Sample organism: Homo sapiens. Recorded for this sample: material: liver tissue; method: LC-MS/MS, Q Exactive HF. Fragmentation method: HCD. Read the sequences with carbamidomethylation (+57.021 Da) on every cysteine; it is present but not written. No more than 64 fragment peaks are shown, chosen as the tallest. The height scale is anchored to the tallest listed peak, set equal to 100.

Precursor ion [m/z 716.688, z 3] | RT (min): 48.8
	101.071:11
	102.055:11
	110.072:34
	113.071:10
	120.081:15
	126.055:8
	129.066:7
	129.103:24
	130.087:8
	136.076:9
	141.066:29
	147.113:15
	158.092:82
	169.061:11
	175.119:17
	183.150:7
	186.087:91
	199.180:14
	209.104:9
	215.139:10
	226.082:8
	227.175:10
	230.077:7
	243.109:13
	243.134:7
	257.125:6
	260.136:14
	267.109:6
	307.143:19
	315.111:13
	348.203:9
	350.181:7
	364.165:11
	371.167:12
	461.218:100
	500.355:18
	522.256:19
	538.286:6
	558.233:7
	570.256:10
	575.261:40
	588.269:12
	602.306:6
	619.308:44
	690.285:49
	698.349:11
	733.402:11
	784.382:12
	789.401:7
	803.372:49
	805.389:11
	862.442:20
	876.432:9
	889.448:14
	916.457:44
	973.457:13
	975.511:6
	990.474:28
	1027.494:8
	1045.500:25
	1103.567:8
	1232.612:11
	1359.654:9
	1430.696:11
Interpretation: NAGQPLHASNIELLDNPGCK
Match confidence: 99%
Modifications: only the fixed ones
Molecular formula: C90H146N28O31S
Share of listed intensity explained: 75%
Cleavages seen: 17 of 19
Organism: Homo sapiens
Observed mass: 2147.042 Da
Fragment annotation:
- immonium Q, 101.071
- immonium E, 102.055
- immonium H, 110.072
- AG internal, 129.066
- y1-H2O, 129.103
- y1-NH3, 130.087
- y1, 147.113
- a2, 158.092
- b2-NH3, 169.061
- b2, 186.087
- LL-CO internal, 199.180
- HA internal, 209.104
- IE-CO internal, 215.139
- b3-NH3, 226.082
- LL internal, 227.175
- DN internal, 230.077
- b3, 243.109
- IE internal, 243.134
- AGQ internal, 257.125
- y2, 307.143
- PGC internal, 315.111
- PLH internal, 348.203
- y3, 364.165
- b4, 371.167
- y4, 461.218
- y5-NH3, 558.233
- y5, 575.261
- y6, 690.285
- y14 2+, 784.382
- b8, 789.401
- y7, 803.372
- b9, 876.432
- y16 2+, 889.448
- y8, 916.457
- b10-NH3, 973.457
- b10, 990.474
- y9-H2O, 1027.494
- y9, 1045.500
- b11, 1103.567
- b12, 1232.612
- y12, 1359.654
- y13, 1430.696